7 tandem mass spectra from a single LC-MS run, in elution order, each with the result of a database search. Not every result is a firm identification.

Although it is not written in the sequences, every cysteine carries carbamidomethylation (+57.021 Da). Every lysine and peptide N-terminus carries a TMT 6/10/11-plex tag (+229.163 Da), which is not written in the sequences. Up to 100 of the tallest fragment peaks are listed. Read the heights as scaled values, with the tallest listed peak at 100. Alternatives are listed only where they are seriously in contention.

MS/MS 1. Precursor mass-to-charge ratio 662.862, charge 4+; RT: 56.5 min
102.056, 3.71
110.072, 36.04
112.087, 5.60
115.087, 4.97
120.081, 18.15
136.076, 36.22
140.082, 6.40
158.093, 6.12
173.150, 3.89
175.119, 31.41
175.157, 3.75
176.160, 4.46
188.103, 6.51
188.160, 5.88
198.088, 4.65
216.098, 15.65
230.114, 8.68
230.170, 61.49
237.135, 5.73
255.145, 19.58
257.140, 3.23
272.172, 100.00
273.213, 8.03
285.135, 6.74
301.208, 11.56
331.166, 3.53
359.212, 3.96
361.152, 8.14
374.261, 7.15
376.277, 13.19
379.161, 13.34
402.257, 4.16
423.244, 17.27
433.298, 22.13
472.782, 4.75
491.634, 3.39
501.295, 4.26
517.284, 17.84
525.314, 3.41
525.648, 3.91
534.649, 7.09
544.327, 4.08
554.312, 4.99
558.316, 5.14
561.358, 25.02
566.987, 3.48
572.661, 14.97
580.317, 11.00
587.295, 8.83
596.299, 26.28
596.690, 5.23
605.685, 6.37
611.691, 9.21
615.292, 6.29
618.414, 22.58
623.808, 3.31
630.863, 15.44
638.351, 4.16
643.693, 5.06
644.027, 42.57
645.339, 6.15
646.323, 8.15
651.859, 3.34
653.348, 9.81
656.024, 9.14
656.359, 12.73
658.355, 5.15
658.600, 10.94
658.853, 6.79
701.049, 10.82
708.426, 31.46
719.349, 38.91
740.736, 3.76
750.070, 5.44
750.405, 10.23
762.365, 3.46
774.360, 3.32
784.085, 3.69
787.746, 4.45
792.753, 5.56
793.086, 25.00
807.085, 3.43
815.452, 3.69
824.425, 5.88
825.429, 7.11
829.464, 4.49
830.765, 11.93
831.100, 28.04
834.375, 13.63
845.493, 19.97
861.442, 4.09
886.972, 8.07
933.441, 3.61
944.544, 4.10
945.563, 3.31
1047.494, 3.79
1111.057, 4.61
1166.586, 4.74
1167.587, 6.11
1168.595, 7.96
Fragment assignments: y(1) +R 175.119, y(2) +P 272.172, y(6) 719.349, y(7) +N(+0.98) 834.375, y(8) +V 933.441, y(9) +N 1047.494, y(12)^2 +NKE 824.425, b(5)^2 501.295, b(6)^2 +N 558.316, b(7)^3 +K 491.634, b(8)^3 +E 534.649, b(9)^3 +N 572.661, b(10)^3 +V 605.685, b(11)^3 +N(+0.98) 644.027, b(13)^3 +GN 701.049, b(14)^3 +F 750.070, b(15)^3 +E 793.086, b(16)^3 +P 825.429, y(1)-NH3 158.093, y(2)-NH3 255.145, prec-H2O^4 658.355, prec-NH3^4 658.600, immonium E 102.056, immonium R-NH3 112.087, immonium F 120.081, intact tag 230.170, prec-NH3^4 13C 658.853, b(14)^3 13C 750.405
Candidate sequences:
1) GNKNENKENVN(+0.98)GNFEPR | good
Molecular formula: C104[13C]12H185N30[15N]3O37; Residues whose order the peaks leave open: G1-E5, G12-N13

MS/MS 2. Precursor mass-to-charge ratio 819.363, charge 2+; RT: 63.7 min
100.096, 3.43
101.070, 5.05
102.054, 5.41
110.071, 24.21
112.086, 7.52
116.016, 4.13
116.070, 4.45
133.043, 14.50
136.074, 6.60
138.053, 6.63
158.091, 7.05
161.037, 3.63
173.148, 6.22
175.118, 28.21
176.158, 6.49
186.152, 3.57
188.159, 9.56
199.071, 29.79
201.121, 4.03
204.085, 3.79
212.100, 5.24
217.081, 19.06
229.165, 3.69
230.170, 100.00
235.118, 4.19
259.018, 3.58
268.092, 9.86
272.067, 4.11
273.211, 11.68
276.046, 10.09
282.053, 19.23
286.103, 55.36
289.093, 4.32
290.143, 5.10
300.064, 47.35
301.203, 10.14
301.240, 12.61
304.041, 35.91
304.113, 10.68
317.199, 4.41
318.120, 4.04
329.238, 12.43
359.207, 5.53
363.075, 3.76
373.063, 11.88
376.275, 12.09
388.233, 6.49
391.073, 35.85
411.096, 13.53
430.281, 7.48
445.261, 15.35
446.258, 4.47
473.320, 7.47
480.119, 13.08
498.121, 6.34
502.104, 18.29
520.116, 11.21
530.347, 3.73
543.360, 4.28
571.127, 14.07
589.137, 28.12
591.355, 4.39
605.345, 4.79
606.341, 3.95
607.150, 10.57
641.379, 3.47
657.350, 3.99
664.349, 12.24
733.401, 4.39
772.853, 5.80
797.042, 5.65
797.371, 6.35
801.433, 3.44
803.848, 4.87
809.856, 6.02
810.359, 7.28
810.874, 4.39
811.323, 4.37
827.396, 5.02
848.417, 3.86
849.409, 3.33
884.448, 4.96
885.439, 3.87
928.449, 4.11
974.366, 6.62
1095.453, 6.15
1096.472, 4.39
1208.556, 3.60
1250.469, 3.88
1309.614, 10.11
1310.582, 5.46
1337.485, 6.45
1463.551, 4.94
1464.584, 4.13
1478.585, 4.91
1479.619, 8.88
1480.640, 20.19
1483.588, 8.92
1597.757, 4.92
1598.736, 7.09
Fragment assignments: y(1) +R 175.118, y(6) 811.323, y(7) +Y 974.366, y(9) +FE 1250.469, y(10) +S 1337.485, b(1) +A 301.203, b(2) +S 388.233, b(4) +FE 664.349, b(5) +Y 827.396, b(6) +T 928.449, y(1)-NH3 158.091, y(2)-NH3 318.120, a(1) 273.211, prec-H2O^2 810.359, immonium Q 101.070, immonium E 102.054, immonium R-NH3 112.086, immonium C(cam) 133.043, immonium Y 136.074
Candidate sequences:
1) ASFEYTCQSCR | fair

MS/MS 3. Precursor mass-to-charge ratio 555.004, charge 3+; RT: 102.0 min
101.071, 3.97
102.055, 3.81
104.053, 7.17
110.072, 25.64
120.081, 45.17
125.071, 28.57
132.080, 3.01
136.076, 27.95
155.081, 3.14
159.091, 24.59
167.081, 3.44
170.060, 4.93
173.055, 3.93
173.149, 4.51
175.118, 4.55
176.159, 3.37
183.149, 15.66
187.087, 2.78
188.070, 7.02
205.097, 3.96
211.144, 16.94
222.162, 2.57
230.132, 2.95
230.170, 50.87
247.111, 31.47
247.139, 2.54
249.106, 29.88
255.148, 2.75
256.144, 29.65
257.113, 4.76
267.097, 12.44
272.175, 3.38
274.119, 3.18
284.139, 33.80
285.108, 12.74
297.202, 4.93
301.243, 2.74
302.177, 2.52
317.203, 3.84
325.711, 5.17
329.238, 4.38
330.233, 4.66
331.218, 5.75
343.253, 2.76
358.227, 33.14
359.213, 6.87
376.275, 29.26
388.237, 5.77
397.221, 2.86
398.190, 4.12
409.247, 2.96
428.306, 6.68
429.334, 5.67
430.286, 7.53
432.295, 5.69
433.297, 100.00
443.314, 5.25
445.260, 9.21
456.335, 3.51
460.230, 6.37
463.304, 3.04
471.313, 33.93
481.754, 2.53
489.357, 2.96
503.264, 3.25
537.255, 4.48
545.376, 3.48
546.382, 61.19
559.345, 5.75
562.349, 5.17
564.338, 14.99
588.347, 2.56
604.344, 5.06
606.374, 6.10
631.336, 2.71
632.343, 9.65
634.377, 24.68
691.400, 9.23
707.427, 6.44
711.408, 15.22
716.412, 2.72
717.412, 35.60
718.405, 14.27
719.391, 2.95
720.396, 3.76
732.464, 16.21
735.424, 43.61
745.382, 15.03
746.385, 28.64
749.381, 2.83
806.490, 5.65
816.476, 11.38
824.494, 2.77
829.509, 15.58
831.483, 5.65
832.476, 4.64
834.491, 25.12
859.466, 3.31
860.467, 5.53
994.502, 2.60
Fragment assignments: y(1) +K 376.275, y(2) +G 433.297, y(3) +L 546.382, y(4) +W 732.464, y(5) +P 829.509, b(1) +Q 358.227, b(2) +I 471.313, b(3) +Y 634.377, b(4) +T 735.424, b(5) +V 834.491, b(4)-H2O 717.412, b(5)-H2O 816.476, a(1) 330.233, a(2) 443.314, a(4) 707.427, PW-CO internal 256.144, PW internal 284.139, PWL internal 397.221, immonium Q 101.071, immonium Y 136.076, immonium W 159.091, intact tag 230.170
Candidate sequences:
1) QIYTVPWLGK | firm
Molecular formula: C75[13C]8H129N15[15N]2O18; Residues whose order the peaks leave open: none

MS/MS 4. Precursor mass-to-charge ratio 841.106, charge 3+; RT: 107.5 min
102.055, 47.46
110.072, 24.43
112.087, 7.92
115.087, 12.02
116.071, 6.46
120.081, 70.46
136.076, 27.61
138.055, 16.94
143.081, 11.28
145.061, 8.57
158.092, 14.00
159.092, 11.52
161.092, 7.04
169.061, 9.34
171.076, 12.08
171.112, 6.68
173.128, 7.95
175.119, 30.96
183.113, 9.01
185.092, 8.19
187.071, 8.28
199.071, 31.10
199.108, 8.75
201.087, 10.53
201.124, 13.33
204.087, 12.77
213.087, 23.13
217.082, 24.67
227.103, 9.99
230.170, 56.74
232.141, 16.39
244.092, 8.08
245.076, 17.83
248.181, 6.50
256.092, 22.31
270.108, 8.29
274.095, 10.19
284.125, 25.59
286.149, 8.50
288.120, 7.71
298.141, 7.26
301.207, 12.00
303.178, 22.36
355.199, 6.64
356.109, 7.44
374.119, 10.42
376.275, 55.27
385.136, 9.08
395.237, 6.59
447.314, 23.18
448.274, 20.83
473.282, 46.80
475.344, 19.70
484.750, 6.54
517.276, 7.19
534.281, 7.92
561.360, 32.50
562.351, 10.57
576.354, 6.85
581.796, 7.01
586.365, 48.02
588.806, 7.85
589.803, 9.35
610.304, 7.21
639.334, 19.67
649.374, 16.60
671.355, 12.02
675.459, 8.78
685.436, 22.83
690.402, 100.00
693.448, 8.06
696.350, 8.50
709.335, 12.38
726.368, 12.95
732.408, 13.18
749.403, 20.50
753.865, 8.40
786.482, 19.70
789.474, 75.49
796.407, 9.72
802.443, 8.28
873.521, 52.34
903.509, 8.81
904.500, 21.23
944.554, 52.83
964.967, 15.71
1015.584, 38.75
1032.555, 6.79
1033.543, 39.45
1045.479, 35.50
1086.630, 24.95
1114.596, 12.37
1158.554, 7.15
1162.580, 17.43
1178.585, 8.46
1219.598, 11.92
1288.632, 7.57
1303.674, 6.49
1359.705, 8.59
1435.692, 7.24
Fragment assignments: y(1) +R 175.119, y(2) +G 232.141, y(3) +A 303.178, y(5) +GI 473.282, y(6) +I 586.365, y(7) +V 685.436, y(8) +T 786.482, y(9) +S 873.521, y(10) +A 944.554, y(11) +A 1015.584, y(12) +A 1086.630, y(15) +GSE 1359.705, b(1) +A 301.207, b(2) +F 448.274, b(3) +L 561.360, b(4) +E 690.402, b(5) +V 789.474, b(6) +N(+0.98) 904.500, b(7) +E 1033.543, b(8) +E 1162.580, b(9) +G 1219.598, b(11) +SE 1435.692, y(1)-NH3 158.092, y(3)-NH3 286.149, y(15)-H2O^2 671.355, b(10)-H2O 1288.632, AA-CO internal 115.087, AA internal 143.081, GS internal 145.061, EG-H2O internal 169.061, IG internal 171.112, TV-CO internal 173.128, TV-H2O internal 183.113, EG internal 187.071, SE-H2O internal 199.071, EA internal 201.087, TV internal 201.124, SE internal 217.082, N(+0.98)E internal 245.076, SEA-H2O internal 270.108, SEA internal 288.120, N(+0.98)EE-H2O internal 356.109, N(+0.98)EE internal 374.119, immonium E 102.055, immonium R-NH3 112.087, immonium F 120.081, intact tag 230.170
Candidate sequences:
1) AFLEVN(+0.98)EEGSEAAASTVIGIAGR | firm
Molecular formula: C106[13C]4H178N27[15N]O39; Residues whose order the peaks leave open: S10-E11, G19-I20

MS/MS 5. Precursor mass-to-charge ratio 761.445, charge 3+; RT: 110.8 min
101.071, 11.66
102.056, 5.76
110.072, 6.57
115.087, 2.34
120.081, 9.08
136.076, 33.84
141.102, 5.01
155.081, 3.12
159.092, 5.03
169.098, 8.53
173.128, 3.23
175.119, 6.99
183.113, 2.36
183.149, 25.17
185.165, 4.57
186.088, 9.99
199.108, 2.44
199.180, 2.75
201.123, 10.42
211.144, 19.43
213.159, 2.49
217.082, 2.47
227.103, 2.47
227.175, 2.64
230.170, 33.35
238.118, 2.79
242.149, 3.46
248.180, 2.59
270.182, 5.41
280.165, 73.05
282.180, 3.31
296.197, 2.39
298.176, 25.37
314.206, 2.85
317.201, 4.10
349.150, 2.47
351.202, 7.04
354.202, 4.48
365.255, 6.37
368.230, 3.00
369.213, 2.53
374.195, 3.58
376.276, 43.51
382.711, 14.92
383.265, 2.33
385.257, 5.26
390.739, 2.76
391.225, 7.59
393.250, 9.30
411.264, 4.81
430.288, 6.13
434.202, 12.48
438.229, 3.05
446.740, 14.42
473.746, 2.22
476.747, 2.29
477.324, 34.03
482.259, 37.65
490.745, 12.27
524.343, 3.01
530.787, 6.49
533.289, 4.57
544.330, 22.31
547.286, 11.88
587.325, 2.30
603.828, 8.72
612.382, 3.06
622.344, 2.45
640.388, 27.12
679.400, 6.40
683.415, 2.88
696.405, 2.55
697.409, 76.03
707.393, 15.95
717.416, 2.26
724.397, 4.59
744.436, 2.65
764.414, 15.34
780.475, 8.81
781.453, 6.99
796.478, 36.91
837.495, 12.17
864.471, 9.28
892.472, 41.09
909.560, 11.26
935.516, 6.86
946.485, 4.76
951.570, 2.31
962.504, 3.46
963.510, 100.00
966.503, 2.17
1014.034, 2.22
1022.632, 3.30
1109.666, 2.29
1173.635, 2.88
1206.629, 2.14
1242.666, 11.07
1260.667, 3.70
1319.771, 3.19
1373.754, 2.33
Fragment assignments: y(1) +K 376.276, y(2) +T 477.324, y(3) +Y 640.388, y(4) +G 697.409, y(5) +V 796.478, y(6) +L 909.560, y(7) +L 1022.632, y(8) +S 1109.666, b(1) +S 317.201, b(2) +I 430.288, b(3) +N 544.330, b(4) +Y 707.393, b(5) +G 764.414, b(6) +Q 892.472, b(7) +A 963.510, b(9) +PL 1173.635, b(10) +S 1260.667, b(11) +L 1373.754, y(4)-H2O 679.400, b(7)-NH3 946.485, b(10)-H2O 1242.666, a(6) 864.471, a(7) 935.516, AP-CO internal 141.102, AP internal 169.098, LS-CO internal 173.128, LS-H2O internal 183.113, PL-CO internal 183.149, LV-CO internal 185.165, GQ internal 186.088, LL-CO internal 199.180, LS internal 201.123, PL internal 211.144, LV internal 213.159, LL internal 227.175, LVG internal 270.182, PLS-H2O internal 280.165, APL internal 282.180, LSL-H2O internal 296.197, PLS internal 298.176, LSL internal 314.206, YGQ internal 349.150, APLS internal 369.213, LLVG internal 383.265, PLSLL internal 524.343, immonium Q 101.071, immonium Y 136.076, intact tag 230.170
Candidate sequences:
1) SINYGQAPLSLLVGYTK | firm
Molecular formula: C100[13C]8H174N22[15N]2O29; Residues whose order the peaks leave open: P8-L9

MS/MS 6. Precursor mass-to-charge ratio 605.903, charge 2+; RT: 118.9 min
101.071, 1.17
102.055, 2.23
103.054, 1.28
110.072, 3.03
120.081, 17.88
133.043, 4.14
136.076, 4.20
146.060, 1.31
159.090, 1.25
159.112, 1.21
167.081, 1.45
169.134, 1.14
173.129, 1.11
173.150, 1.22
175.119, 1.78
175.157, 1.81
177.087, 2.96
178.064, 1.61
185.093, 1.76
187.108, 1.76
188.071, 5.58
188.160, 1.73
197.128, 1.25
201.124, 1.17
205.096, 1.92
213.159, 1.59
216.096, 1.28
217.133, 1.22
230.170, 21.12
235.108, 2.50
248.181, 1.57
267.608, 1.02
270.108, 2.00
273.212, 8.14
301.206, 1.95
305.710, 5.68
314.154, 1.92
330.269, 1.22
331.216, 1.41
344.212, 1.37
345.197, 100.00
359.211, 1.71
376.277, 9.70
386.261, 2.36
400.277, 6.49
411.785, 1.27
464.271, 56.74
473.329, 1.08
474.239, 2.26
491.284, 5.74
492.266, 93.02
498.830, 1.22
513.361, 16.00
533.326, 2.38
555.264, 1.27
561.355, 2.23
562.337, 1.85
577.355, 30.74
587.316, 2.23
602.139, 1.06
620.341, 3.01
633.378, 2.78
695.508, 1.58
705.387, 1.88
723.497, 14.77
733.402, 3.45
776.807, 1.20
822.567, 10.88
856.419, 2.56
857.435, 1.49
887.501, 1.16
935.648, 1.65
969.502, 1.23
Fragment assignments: y(2) +SA 177.087, b(1) +A 301.206, b(2) +V 400.277, b(3) +I 513.361, b(5) +PL 723.497, b(6) +V 822.567, b(7) +I 935.648, a(1) 273.212, intact tag 230.170
Candidate sequences:
1) AVIPLVIVSA | good
Molecular formula: C55[13C]4H104N11[15N]O14; Residues whose order the peaks leave open: P4-L5, S9-A10

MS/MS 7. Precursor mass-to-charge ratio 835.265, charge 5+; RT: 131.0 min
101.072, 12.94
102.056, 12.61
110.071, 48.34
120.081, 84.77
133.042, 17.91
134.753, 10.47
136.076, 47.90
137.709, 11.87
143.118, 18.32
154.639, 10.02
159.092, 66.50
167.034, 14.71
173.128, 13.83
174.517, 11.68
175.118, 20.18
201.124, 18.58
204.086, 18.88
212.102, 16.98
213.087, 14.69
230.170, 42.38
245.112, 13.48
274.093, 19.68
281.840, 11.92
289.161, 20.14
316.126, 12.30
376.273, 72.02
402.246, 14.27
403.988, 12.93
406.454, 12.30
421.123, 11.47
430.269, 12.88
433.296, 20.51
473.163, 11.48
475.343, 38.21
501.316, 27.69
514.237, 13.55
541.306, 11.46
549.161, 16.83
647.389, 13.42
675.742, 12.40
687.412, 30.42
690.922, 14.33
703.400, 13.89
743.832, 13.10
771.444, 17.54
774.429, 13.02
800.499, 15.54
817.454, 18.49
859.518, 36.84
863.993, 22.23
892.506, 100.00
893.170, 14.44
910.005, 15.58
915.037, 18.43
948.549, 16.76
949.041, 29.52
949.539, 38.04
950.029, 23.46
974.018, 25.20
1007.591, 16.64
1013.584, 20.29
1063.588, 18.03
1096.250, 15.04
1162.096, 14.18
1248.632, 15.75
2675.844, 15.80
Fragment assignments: y(1) +K 376.273, y(2) +V 475.343, y(5) +PTW 859.518, y(5)^2 430.269, y(14)^2 974.018, b(5) 774.429, b(13)^2 863.993, b(14)^2 +G 892.506, b(15)^2 +L 949.041, b(17)^2 +QT 1063.588, TFQH internal 514.237, immonium Q 101.072, immonium E 102.056, immonium H 110.071, immonium F 120.081, immonium C(cam) 133.042, immonium W 159.092, intact tag 230.170, b(15)^2 13C 949.539
Candidate sequences:
1) SACLLLVRPLSTWGLQTVEALTFQHNFPTWVK at M+1 | good
Molecular formula: C189[13C]8H306N46[15N]2O49S; Residues whose order the peaks leave open: S1-L5, L6-W13, Q16-T17, E19-F27, P28-W30

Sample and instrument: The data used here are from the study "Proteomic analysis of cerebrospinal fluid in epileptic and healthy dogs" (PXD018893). The analysed material came from Canis lupus familiaris. Proteins were digested with trypsin. Data acquired on Q Exactive Plus.